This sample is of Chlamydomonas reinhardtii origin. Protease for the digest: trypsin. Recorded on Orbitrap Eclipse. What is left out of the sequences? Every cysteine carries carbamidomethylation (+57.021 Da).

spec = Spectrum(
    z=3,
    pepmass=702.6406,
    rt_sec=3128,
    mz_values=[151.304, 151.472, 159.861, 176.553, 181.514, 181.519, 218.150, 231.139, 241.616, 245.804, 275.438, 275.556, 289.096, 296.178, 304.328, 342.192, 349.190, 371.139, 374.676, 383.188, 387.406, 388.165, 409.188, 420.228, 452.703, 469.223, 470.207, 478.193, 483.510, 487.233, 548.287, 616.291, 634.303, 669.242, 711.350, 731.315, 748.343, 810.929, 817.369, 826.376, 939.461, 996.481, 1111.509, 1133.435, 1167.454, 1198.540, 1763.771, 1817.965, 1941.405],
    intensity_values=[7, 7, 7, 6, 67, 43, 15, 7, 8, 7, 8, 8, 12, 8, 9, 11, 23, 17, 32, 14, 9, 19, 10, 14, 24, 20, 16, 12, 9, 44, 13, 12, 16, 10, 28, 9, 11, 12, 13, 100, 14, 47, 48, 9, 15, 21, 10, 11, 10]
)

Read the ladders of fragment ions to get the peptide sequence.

The neutral mass is 2104.900 Da for the 3+ precursor at m/z 702.6406.

The y series goes from the C-terminus, and its starting value is water plus a proton (19.018):
y2 218.150: +199.132 = tentatively A + K, order unknown
y3 349.190: +131.040 = M
y4 420.228: +71.038 = A
y5 548.287: +128.059 = Q
y6 711.350: +163.063 = Y
y7 826.376: +115.026 = D
y8 939.461: +113.085 = L/I
y9 996.481: +57.020 = G
y10 1111.509: +115.028 = D
y11 1198.540: +87.031 = S
From the last y ion up to MH+: 907.37 = a gap (residues unknown)

b ions read from the N-terminal end; the starting point is a proton (1.007):
b2 289.096: +288.089 = tentatively C(+57.02) + Q, order unknown
b3 388.165: +99.069 = V
b4 487.233: +99.068 = V
b5 634.303: +147.070 = F
b6 748.343: +114.040 = N
b 1167.454: +419.111 = a gap (residues unknown)

Given the precursor mass, the b ion at 748.343 and the y ion at 1198.540 break bonds that are 160.03 apart: C(+57.02)

Combined: <gap 288.089>VVFNCSDGLDYQAM<gap 199.132>. These steps give only the mass of each gap. L stands for leucine or isoleucine, which have the same mass.

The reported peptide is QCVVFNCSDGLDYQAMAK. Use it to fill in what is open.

288.089: QC[+57.0215], 288.089 by calculation
199.132: AK, 199.132 by calculation
Whole peptide: calculated 2104.902 Da, measured 2104.900.

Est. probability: 99%
Peak assignments:
  826.376 y7
  1111.509 y10
  996.481 y9
  487.233 b4
  711.350 y6
  349.190 y3
  1198.540 y11
  469.223 b4-H2O
  388.165 b3
  371.139 b3-NH3
  470.207 b4-NH3
  634.303 b5
  1167.454 b10
  218.150 y2
  939.461 y8
  420.228 y4
  548.287 y5
  289.096 b2
  616.291 b5-H2O
  478.193 internal-DYQA
  748.343 b6
  731.315 b6-NH3